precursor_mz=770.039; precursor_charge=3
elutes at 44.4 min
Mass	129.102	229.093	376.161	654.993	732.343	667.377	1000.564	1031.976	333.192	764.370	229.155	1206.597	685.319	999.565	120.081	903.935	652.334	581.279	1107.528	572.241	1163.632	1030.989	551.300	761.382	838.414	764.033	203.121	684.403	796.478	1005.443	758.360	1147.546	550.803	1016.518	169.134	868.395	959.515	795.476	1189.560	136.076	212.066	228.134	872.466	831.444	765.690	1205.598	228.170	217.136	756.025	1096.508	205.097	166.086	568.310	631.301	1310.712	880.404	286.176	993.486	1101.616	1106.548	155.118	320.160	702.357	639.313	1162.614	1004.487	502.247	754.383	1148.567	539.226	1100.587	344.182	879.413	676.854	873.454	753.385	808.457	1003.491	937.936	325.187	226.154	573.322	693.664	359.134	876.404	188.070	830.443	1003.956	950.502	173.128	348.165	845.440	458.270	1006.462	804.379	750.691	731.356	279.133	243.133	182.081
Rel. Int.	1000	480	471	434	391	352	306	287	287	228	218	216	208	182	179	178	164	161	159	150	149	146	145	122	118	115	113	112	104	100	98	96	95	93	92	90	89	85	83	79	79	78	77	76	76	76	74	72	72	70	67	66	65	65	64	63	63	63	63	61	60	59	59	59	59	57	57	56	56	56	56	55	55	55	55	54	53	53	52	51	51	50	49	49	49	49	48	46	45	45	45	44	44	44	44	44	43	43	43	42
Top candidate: VMDRMGSVERMGSGIERMGPL
Confidence: 0.99
Other candidates: none in contention
Mods: none | Elemental formula: C93H162N30O30S4 | Matched intensity: 26% | Bond coverage: 12 of 20 | Organism: Homo sapiens | Order not shown by the fragments: V1-D3, G6-V8, G12-S13, G14-I15, R17-M18, P20-L21
Peaks accounted for: y2 (229.155), y3 (286.176), y5 (573.322), y6 (702.357), y8 (872.466), y10 (1016.518), y11 (1147.546), y12 2+ (652.334), y16 2+ (838.414), y17 2+ (903.935), y18 3+ (654.993), b4 (502.247), b8 (876.404), b9 (1005.443), b10 2+ (581.279), b16 2+ (868.395), y19-NH3 2+ (1030.989), y20-NH3 2+ (1096.508), b17-NH3 2+ (937.936), b19-NH3 2+ (1031.976), a2 (203.121), p-H2O 3+ (764.033), p-NH3 3+ (764.370)
Another precursor seems to contribute: NNFYPKDINVKW, charge 2, m/z 769.39; its peaks: y1 (205.097), b2 (229.093), y2 (333.192), b3 (376.161), b4 (539.226), y8 (999.565), b10 (1205.598)

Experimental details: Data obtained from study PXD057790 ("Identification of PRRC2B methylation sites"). Sample from Homo sapiens. Sample details: strain: HEK 293T; extract: chymotrypsin digest. The digestion used chymotrypsin. Note that the data were acquired on Q Exactive with HCD fragmentation.